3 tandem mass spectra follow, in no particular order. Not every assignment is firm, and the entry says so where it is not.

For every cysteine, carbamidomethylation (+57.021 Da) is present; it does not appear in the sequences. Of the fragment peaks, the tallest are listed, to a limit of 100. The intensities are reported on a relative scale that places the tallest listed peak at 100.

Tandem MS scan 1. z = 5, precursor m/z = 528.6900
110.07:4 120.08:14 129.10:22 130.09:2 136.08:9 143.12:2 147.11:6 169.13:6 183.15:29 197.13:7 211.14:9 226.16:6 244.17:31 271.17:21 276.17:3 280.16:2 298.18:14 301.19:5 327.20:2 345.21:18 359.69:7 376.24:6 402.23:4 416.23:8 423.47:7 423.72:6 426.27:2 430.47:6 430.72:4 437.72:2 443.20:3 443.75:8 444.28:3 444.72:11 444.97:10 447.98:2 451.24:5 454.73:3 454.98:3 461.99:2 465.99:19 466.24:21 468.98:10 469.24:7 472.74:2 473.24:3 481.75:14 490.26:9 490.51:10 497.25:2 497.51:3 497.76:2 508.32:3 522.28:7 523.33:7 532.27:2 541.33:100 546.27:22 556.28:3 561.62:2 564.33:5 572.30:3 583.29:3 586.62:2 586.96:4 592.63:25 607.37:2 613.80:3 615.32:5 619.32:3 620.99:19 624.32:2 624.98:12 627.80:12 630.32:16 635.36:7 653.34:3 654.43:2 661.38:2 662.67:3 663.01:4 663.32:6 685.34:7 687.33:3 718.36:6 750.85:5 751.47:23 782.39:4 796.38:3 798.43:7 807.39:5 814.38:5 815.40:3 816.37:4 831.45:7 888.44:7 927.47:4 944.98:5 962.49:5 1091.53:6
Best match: FKGRNDLMEYAKQHGIPIPVTPK, firm, 99%
Precursor mass error: +3.1 ppm
Ion assignments:
mz,ion
541.33,y5+
244.17,y2+
183.15,IP-CO internal
592.63,b15+++
751.47,y7+
546.27,b9++
129.10,y1-H2O+
271.17,y5++
345.21,y3+
630.32,b16+++
481.75,b8++
120.08,imm. F
298.18,PVT internal
627.80,b10++
136.08,imm. Y
211.14,IP internal
416.23,b7++
831.45,b7+
359.69,b6++
888.44,b15++
197.13,PV internal
376.24,y7++
1091.53,b9+
169.13,PV-CO internal
663.32,b11++
147.11,y1+
718.36,b6+
226.16,y2-H2O+
962.49,b8+
944.98,b16++
451.24,KQHG internal
782.39,b13-H2O++
110.07,imm. H
663.01,b17+++ iso1
508.32,PIPVT internal
276.17,b2+
443.20,GRND internal
662.67,b17+++
444.28,y4+
280.16,PVT-H2O internal
426.27,y4-H2O+
654.43,y6+
130.09,y1-NH3+
327.20,y3-H2O+
472.74,b8-H2O++

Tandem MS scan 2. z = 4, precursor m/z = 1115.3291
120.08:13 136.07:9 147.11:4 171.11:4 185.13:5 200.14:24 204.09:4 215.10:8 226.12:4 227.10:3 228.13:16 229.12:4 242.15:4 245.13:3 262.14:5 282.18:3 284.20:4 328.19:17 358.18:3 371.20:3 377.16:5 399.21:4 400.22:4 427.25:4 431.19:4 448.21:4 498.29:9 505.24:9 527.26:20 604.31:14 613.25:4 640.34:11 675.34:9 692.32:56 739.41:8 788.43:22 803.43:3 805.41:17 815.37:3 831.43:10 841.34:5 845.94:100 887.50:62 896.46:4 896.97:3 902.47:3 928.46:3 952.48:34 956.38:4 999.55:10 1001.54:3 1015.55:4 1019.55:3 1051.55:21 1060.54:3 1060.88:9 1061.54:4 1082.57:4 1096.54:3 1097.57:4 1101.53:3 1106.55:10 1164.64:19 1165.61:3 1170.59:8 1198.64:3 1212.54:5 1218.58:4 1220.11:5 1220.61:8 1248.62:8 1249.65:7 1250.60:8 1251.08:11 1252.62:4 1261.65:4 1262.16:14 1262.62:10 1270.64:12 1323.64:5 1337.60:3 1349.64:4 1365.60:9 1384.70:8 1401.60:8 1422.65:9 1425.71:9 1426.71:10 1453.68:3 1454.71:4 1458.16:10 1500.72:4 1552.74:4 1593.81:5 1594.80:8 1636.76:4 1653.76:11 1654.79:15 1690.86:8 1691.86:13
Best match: NIPPYFVALVPQEEELDDQKIQVTPPGFQLVFLPFADDK as its M+1 isotope, fair, 75%; NIPPYFVALVPQ[Deamidated]EEELDDQKIQVTPPGFQLVFLPFADDK, speculative, 5%; NIPPYFVALVPQEEELDDQ[Deamidated]KIQVTPPGFQLVFLPFADDK, speculative, 5%
Ion assignments for the first candidate:
mz,ion
845.94,y15++
692.32,y6+
952.48,y8+
200.14,a2+
1051.55,y9+
527.26,PPGFQ internal
1164.64,y10+
805.41,y7+
228.13,b2+
604.31,PPYFV internal
120.08,imm. F
1691.86,y15+ iso1
640.34,PPGFQL internal
831.43,b7+
136.07,imm. Y
505.24,PPYF internal
1594.80,y14+ iso1
1220.61,b21++ iso1
1690.86,y15+
262.14,y2+
1220.11,b21++
1593.81,y14+
377.16,y3+
448.21,y4+
1015.55,b9+
431.19,PFAD internal
613.25,PQEEE internal
147.11,y1+
896.46,y16++
284.20,VAL internal
902.47,b8+
358.18,PPY internal

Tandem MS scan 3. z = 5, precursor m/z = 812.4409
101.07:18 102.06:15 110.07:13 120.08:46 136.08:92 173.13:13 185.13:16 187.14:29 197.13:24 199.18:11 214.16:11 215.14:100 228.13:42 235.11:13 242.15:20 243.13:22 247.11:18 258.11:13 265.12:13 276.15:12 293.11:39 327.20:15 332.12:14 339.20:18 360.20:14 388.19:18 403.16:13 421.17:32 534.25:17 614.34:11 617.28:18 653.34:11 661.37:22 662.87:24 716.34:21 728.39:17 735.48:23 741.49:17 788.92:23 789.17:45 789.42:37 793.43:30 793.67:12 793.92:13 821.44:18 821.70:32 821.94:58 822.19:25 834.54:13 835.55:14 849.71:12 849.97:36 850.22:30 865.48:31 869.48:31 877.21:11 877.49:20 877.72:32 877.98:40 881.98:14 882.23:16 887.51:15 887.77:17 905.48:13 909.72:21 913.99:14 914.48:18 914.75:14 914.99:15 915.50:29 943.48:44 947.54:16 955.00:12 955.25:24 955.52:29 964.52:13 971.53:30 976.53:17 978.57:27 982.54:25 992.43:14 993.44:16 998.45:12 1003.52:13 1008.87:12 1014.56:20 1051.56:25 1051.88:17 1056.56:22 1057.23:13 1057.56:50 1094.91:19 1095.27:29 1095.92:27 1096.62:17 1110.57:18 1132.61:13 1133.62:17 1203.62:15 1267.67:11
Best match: EIYEQLLQEGIDHLLAQHVAHLFIRDPLTLFEEK, good, 90%
Precursor mass error: +9.1 ppm
Ion assignments:
mz,ion
215.14,a2+
136.08,imm. Y
120.08,imm. F
421.17,YEQ internal
971.53,y25+++
955.52,y16-H2O++
915.50,y15++ iso1
243.13,b2+
1014.56,y26+++
1094.91,y28+++
101.07,imm. Q
388.19,b3-H2O+
976.53,y8+
534.25,y4-H2O+
102.06,a1+
914.99,y15++
1132.61,y19++
1057.23,y27+++
403.16,YEQ-H2O internal
110.07,imm. H
964.52,y16++
276.15,y2+
1267.67,b22-NH3++

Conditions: Species sampled: Homo sapiens. Digestion protease: trypsin. Fragmentation = HCD.